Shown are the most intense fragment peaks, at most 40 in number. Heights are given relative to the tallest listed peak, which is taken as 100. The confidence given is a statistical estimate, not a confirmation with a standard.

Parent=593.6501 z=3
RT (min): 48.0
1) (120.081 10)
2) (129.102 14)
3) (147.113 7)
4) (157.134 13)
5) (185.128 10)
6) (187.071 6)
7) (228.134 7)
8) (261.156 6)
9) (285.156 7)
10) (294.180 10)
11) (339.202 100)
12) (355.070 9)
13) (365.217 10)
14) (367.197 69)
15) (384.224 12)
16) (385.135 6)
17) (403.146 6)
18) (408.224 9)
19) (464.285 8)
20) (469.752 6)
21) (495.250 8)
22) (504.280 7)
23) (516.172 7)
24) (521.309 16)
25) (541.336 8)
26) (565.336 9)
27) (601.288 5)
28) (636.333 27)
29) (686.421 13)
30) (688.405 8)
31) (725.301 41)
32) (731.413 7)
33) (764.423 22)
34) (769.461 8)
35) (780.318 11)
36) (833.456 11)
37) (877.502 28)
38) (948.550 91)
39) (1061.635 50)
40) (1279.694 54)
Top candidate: LADAESMIALKDLFNK (near certain, 99%)
PTMs: none | Elemental formula: C79H131N19O25S | Theoretical neutral mass: 1777.9284 Da | Bonds covered: 11 of 15 | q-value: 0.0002 | Observed mass: 1777.928 Da
Labelled peaks: 147.113 -> y1, 261.156 -> y2, 408.224 -> y3, 521.309 -> y4, 636.333 -> y5, 764.423 -> y6, 877.502 -> y7, 948.550 -> y8, 1061.635 -> y9, 1279.694 -> y11, 185.128 -> b2, 129.102 -> y1-18, 504.280 -> y4-17, 157.134 -> a2, 187.071 -> int AD, 403.146 -> int DAES, 120.081 -> imm. F

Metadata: In terms of species, the sample is from Polytomella sp. SAG 198.80. The sample: strain: SAG 198.80; material: cells; medium: HBP medium with butyrate (1 gC/L); time: exponential growth phase. Proteolytic enzyme: trypsin. Measurements were performed with Q Exactive HF as the instrument.